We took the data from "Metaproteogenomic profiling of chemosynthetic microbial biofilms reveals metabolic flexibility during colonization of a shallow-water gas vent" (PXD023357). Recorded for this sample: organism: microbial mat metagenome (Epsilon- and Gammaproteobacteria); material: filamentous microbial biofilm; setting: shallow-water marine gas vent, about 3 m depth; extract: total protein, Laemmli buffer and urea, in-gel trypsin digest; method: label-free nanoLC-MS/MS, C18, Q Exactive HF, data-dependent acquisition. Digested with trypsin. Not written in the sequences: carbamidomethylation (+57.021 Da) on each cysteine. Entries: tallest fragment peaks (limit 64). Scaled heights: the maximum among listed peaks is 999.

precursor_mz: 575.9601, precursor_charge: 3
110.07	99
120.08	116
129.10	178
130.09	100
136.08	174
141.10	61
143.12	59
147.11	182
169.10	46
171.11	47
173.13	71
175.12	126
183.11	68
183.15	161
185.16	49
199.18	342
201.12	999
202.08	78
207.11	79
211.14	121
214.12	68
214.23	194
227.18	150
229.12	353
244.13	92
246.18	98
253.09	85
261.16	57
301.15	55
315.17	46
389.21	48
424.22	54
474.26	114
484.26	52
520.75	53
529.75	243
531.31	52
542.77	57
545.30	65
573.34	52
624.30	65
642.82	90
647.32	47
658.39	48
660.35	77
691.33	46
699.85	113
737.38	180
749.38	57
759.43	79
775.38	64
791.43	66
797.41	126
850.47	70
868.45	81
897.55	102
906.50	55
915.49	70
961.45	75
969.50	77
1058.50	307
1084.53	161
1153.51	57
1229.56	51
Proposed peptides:
- DLVNSLDTAHEEGVVK (confident)
Mods: none; Molecular formula: C73H120N20O28; Calculated mass: 1724.8581 Da; Precursor error: +0.2 ppm; Explained intensity: 43%; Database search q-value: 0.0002; Measured neutral mass: 1724.858 Da; Residues whose order the peaks leave open: D1-L2, S5-L6, E12-G13
What each peak is:
ion	m/z
y1 +K	147.11
y2 +V	246.18
y3++ +V	173.13
y5 +EG	531.31
y6 +E	660.35
y7 +H	797.41
y8 +A	868.45
y9 +T	969.50
y10 +D	1084.53
y10++	542.77
y12++ +SL	642.82
y13++ +N	699.85
y14++ +V	749.38
b2 +DL	229.12
y1-H2O	129.10
y1-NH3	130.09
y13-NH3++	691.33
b4-H2O	424.22
a2	201.12
VNS internal	301.15
NSL internal	315.17
imm H	110.07